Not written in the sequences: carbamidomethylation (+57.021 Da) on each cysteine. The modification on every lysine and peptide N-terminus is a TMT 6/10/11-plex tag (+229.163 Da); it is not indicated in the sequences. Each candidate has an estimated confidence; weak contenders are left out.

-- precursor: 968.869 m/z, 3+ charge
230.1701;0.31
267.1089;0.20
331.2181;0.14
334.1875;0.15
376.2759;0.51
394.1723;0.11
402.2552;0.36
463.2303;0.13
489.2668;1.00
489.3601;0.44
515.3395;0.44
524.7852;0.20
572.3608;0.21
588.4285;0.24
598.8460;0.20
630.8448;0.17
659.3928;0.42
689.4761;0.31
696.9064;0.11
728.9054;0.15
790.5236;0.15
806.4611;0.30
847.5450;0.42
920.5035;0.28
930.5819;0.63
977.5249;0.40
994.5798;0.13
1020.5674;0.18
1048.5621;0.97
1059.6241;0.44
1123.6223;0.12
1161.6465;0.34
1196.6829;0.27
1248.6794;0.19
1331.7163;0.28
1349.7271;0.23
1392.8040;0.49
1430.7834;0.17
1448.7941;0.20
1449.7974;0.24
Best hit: TAIGSFNGALSTVPVHEM(ox)GTTVIK
P(correct): 99%
PTMs: oxidation on M18
Elemental formula: C123[13C]8H216N30[15N]2O39S
Explained intensity: 89%
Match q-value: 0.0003
Stretches of unproven order: P14-V15
Assigned peaks:
m/z 230.1701: whole tag
m/z 267.1089: internal HE
m/z 331.2181: b1
m/z 334.1875: internal PVH
m/z 376.2759: y1
m/z 402.2552: b2
m/z 463.2303: internal PVHE
m/z 489.3601: y2
m/z 515.3395: b3
m/z 572.3608: b4
m/z 588.4285: y3
m/z 598.8460: y9-CH4SO++
m/z 630.8448: y9++
m/z 659.3928: b5
m/z 689.4761: y4
m/z 696.9064: y11-CH4SO++
m/z 728.9054: y11++
m/z 790.5236: y5
m/z 806.4611: b6
m/z 847.5450: y6
m/z 920.5035: b7
m/z 930.5819: y7-CH4SO
m/z 977.5249: b8
m/z 994.5798: y7
m/z 1020.5674: a9
m/z 1048.5621: b9
m/z 1059.6241: y8-CH4SO
m/z 1123.6223: y8
m/z 1161.6465: b10
m/z 1196.6829: y9-CH4SO
m/z 1248.6794: b11
m/z 1331.7163: b12-H2O
m/z 1349.7271: b12
m/z 1392.8040: y11-CH4SO
m/z 1430.7834: b13-H2O
m/z 1448.7941: b13
m/z 1449.7974: b13 M+1

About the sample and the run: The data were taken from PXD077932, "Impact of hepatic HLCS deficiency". Material from Mus musculus was analysed. Sample details: run type: fraction series; material: liver; genotype: Hlcs floxed; time: 24 h fasted; tmt mix: eGFP-injected control and iCre-injected Hlcs liver knockout; fraction: 9. The sample was digested using trypsin. Precursors were fragmented using HCD; instrument: Orbitrap Fusion Lumos.